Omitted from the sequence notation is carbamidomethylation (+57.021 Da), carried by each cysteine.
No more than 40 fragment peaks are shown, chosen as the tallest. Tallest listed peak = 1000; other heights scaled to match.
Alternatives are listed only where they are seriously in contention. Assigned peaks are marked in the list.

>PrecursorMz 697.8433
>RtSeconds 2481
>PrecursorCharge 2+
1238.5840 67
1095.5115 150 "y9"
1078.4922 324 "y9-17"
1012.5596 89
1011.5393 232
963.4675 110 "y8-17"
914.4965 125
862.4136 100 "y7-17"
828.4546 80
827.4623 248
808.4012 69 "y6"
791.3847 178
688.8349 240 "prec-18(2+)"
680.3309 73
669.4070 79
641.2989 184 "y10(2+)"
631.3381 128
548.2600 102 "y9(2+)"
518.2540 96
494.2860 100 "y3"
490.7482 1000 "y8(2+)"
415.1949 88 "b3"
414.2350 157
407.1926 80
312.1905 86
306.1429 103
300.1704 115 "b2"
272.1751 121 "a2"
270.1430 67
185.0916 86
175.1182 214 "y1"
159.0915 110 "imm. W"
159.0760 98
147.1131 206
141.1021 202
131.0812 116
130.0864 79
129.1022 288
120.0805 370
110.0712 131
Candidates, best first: {"IWDTAGQERYR": "70%", "LWDTAGQERYR": "30%"}
I/L variants: identical fragment masses.

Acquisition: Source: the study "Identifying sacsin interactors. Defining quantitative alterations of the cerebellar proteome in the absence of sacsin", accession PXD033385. Species in the dataset: Homo sapiens and Mus musculus. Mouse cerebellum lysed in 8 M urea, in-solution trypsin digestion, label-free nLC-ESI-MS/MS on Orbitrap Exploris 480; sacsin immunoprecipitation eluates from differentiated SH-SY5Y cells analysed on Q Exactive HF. Sample conditions: strain: C57BL/6; material: cerebellum; genotype: wild type; extract: whole tissue lysate (8 M urea); method: Orbitrap Exploris 480. The digestion used trypsin. Peptide fragmentation: HCD.